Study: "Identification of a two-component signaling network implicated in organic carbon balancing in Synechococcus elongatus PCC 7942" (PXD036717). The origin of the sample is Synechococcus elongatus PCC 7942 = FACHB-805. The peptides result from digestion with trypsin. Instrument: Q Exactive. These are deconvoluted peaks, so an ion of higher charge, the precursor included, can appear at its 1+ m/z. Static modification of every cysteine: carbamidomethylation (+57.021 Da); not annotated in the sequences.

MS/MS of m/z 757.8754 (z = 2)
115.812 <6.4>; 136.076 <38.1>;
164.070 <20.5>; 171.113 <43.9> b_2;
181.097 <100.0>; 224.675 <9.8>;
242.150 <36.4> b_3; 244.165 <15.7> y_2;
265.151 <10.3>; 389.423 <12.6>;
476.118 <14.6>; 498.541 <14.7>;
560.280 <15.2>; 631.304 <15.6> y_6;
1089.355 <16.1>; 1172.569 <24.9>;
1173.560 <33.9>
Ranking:
* LGATPTQNTGENSPK	fairly confident
Mods: none
Calculated monoisotopic mass: 1513.7372 Da
Precursor mass error: -0.7 ppm
Intensity explained: 26%
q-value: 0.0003
Residues whose order the peaks leave open: L1-G2, T4-T9, G10-S13, P14-K15